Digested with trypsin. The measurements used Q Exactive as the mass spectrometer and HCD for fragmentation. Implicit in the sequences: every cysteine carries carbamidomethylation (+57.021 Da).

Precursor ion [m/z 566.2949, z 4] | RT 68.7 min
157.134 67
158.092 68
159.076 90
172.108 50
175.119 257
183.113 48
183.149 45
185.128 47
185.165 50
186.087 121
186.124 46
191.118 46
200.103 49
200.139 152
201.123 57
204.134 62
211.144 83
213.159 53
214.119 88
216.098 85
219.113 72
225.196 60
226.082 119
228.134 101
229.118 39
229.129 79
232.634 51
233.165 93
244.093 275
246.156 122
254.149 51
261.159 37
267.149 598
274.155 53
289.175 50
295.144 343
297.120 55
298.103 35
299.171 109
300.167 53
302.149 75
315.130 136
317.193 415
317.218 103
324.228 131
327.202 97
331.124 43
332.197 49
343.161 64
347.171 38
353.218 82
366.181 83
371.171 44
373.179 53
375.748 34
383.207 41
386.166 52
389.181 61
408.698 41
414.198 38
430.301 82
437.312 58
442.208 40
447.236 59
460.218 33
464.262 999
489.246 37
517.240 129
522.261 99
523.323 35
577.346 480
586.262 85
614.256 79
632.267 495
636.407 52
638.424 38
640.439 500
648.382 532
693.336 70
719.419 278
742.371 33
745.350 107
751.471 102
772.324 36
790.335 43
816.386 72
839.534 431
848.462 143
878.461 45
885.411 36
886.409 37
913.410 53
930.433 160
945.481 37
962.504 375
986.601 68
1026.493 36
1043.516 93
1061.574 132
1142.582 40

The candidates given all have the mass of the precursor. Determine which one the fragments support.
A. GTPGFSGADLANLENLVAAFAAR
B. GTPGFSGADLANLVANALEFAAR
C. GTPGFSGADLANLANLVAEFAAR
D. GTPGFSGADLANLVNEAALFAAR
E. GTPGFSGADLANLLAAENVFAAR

Option D: GTPGFSGADLANLVNEAALFAAR. In terms of matched b and y ions, the counts are 9 for A, 10 for B, 9 for C, 15 for D and 9 for E.

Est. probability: 99%
Annotated peaks: int. LA-CO (157.134), y1-NH3 (158.092), b2 (159.076), y1 (175.119), int. LA (185.128), int. LV-CO (185.165), int. AN (186.087), int. VN-CO (186.124), int. FA-CO (191.118), int. DL-CO (201.123), int. LV (213.159), int. VN (214.119), int. SGA (216.098), int. FA (219.113), int. NE-H2O (226.082), a3 (228.134), int. DL (229.118), y2-NH3 (229.129), y4++ (232.634), int. LF-CO (233.165), int. NE (244.093), y2 (246.156), int. LF (261.159), y5++ (289.175), int. NEA-H2O (297.120), int. LAN (299.171), y3-NH3 (300.167), int. PGF (302.149), int. NEA (315.130), y3 (317.193), int. NLV (327.202), int. SGAD (331.124), int. ALF (332.197), int. VNE (343.161), int. NEAA (386.166), int. PGFS (389.181), int. DLAN (414.198), b5-H2O (442.208), y4-NH3 (447.236), b5 (460.218), y4 (464.262), int. PGFSGA (517.240), y5 (577.346), b7-H2O (586.262), y6 (648.382), y7 (719.419), b9-H2O (772.324), b9 (790.335), y8 (848.462), b10-H2O (885.411), b10-H2O 13C (886.409), y9-NH3 (945.481), y9 (962.504), y10 (1061.574)